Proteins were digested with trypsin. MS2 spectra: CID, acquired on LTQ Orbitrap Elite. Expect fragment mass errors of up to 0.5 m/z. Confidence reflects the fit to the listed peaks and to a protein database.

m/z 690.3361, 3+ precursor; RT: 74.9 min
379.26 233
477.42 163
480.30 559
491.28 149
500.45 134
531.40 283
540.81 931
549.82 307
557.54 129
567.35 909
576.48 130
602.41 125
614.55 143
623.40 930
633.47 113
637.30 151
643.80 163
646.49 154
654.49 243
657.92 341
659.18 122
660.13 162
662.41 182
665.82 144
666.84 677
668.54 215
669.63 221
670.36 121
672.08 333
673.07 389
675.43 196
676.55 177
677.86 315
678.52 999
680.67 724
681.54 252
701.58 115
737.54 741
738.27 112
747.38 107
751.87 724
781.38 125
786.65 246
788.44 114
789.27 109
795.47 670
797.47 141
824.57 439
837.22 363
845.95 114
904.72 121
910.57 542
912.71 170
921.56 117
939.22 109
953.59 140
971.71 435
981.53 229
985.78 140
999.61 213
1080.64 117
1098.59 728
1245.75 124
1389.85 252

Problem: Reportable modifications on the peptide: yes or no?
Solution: No reportable modification.

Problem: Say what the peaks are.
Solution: y3 at 379.26, y4 at 480.30, y5 at 567.35, y6 at 680.67, y7 at 737.54, y8 at 824.57, y9 at 971.71, y12^2 at 637.30, b9 at 797.47, b10 at 912.71, b11 at 999.61, b11^2 at 500.45, b12 at 1098.59, b12^2 at 549.82, b13 at 1245.75, b13^2 at 623.40, b14^2 at 666.84, b15 at 1389.85, b16^2 at 751.87, b17^2 at 795.47, b18^2 at 845.95, y6-18 at 662.41, y9-18 at 953.59, b11-18 at 981.53, b12-18 at 1080.64, b12-18^2 at 540.81, b13-18^2 at 614.55, b14-18^2 at 657.92, b18-18^2 at 837.22, b19-18^2 at 910.57, b20-18^2 at 939.22, y6 M+1 at 681.54

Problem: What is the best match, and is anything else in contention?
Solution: LPGDGGTQADSVFSGISTFGR [0.99]